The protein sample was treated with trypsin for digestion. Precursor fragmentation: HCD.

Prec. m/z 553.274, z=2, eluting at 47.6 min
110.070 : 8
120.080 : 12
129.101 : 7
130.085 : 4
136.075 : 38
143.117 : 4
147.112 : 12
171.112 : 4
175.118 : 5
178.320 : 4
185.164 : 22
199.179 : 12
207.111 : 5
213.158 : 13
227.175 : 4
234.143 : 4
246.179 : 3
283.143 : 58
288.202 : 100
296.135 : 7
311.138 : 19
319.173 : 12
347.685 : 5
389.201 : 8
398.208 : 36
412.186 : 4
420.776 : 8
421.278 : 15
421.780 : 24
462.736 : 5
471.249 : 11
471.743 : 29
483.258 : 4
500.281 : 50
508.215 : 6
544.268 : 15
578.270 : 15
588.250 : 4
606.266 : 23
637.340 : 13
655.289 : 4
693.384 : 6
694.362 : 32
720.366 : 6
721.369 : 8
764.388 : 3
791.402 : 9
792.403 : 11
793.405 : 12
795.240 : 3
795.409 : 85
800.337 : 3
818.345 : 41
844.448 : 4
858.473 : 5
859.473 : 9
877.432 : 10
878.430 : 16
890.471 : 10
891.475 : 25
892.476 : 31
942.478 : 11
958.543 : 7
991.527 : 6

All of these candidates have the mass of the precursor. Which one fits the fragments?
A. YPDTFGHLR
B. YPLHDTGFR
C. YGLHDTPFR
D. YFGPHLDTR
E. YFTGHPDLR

Pick E, YFTGHPDLR. b and y ions matched in the spectrum: 5 for A, 3 for B, 3 for C, 6 for D and 15 for E.

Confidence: very strong, 99%
Fragment ions:
* 175.118 = y1
* 288.202 = y2
* 500.281 = y4
* 637.340 = y5
* 319.173 = y5++
* 694.362 = y6
* 347.685 = y6++
* 795.409 = y7
* 398.208 = y7++
* 942.478 = y8
* 471.743 = y8++
* 311.138 = b2
* 412.186 = b3
* 606.266 = b5
* 818.345 = b7
* 483.258 = y4-NH3
* 389.201 = y7-H2O++
* 462.736 = y8-H2O++
* 588.250 = b5-H2O
* 800.337 = b7-H2O
* 283.143 = a2
* 578.270 = a5
* 544.268 = parent-H2O++
* 296.135 = internal TGH
* 110.070 = imm. H
* 120.080 = imm. F
* 136.075 = imm. Y